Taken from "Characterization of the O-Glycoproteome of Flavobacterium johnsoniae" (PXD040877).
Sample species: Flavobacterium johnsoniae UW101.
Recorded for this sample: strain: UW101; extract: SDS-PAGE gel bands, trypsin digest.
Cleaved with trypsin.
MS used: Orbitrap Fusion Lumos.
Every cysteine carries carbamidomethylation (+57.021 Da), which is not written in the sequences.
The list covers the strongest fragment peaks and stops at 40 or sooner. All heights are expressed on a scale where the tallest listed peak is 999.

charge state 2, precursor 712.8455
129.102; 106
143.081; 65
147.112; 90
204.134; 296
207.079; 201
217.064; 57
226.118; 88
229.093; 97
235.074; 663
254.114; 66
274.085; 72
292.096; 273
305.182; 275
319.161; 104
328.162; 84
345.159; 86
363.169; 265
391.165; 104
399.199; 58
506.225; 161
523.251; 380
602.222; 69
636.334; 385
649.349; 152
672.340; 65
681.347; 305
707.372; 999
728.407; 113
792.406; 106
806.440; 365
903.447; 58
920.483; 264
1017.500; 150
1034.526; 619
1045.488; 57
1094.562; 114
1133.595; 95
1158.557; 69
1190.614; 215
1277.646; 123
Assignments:
ion	m/z
y1 +K	147.112
y2 +G	204.134
y3 +T	305.182
y4 +W[+31.9898]	523.251
y5 +L	636.334
y6 +A	707.372
y7 +V	806.440
y8 +N	920.483
y9 +N	1034.526
y10 +V	1133.595
y11 +G	1190.614
y12 +S	1277.646
b2 +M[+15.9949]S	235.074
b3 +G	292.096
b4 +V	391.165
y1-H2O	129.102
y4-NH3	506.225
y9-NH3	1017.500
b2-H2O	217.064
b3-H2O	274.085
b6-NH3	602.222
a2	207.079
a4	363.169
internal-NN	229.093
internal-VNN	328.162
internal-NNVA	399.199
What it could be:
* M[+15.9949]SGVNNVALW[+31.9898]TGK 0.90
Mods: oxidation on M1 and dioxidation on W10; Mass error: -0.1 ppm; Share of listed intensity explained: 82%; Neutral mass: 1423.676 Da; Order not fixed by the main ion series: none